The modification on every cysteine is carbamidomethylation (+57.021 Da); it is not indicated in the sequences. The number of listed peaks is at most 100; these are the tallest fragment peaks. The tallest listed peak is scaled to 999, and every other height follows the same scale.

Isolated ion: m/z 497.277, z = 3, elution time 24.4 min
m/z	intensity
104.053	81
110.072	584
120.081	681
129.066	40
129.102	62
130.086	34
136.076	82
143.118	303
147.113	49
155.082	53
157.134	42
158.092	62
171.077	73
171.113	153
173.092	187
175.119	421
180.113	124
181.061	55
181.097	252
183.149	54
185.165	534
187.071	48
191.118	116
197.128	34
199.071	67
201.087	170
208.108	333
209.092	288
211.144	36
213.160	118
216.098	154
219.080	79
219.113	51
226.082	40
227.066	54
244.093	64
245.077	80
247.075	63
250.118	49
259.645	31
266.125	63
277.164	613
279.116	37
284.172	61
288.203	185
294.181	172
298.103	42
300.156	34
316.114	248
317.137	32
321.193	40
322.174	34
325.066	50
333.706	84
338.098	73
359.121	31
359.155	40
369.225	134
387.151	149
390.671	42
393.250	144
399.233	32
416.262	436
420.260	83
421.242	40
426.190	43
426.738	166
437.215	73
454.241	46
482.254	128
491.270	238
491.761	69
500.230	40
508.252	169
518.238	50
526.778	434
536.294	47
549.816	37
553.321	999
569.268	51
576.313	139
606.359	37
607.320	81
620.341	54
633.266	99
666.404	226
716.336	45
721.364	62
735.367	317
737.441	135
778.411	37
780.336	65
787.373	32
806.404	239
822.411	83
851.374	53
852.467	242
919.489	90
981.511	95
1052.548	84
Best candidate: QPLVAEDAIHQIR 0.99
PTMs: none
Theoretical neutral mass: 1488.8049 Da
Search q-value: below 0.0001
Protein: Phospho-2-dehydro-3-deoxyheptonate aldolase (aroF, B6EGC3)
Location: 279-291
Organism: Aliivibrio salmonicida
Measured neutral mass: 1488.809 Da
Ion assignments: imm H (110.07) | int VA-CO (143.12) | y1-NH3+ (158.09) | int VA (171.11) | int AE-CO (173.09) | y1+ (175.12) | int PL-CO (183.15) | int LV-CO (185.17) | int DA (187.07) | int AE (201.09) | b2-H2O+ (208.11) | b2-NH3+ (209.09) | int PL (211.14) | int LV (213.16) | int ED-H2O (227.07) | int ED (245.08) | int HQ (266.13) | y4++ (277.16) | y2+ (288.20) | int AED-H2O (298.10) | int VAE (300.16) | int AED (316.11) | b3-H2O+ (321.19) | b3-NH3+ (322.17) | y5++ (333.71) | y6++ (369.23) | int AEDA (387.15) | y3-NH3+ (399.23) | y3+ (416.26) | b4-H2O+ (420.26) | b4-NH3+ (421.24) | y7++ (426.74) | int DAIH (437.22) | y8-H2O++ (482.25) | precursor-H2O+++ (491.27) | y9++ (526.78) | y4-NH3+ (536.29) | y4+ (553.32) | y10++ (576.31) | b6-H2O+ (620.34) | y5+ (666.40) | b7-H2O+ (735.37) | y6+ (737.44) | b8-H2O+ (806.40) | y7+ (852.47) | b9-H2O+ (919.49) | y8+ (981.51) | y9+ (1052.55)
Looks chimeric with: NEDMFAFDSM[Oxidation]HK (3+), giving y1+ (147.11) | b2+ (244.09) | y2+ (284.17) | b3+ (359.12) | y4+ (518.24) | y5+ (633.27) | y6+ (780.34) | y7+ (851.37)

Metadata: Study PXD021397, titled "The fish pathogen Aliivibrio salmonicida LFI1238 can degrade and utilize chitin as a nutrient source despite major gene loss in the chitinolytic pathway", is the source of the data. The biological source of the sample is Aliivibrio salmonicida LFI1238. Experimental condition: strain: LFI1238; medium: minimal medium with 1% beta-chitin as sole carbon source; time: mid-exponential phase. Digested with trypsin. The spectra come from Q Exactive, and fragmentation was by HCD.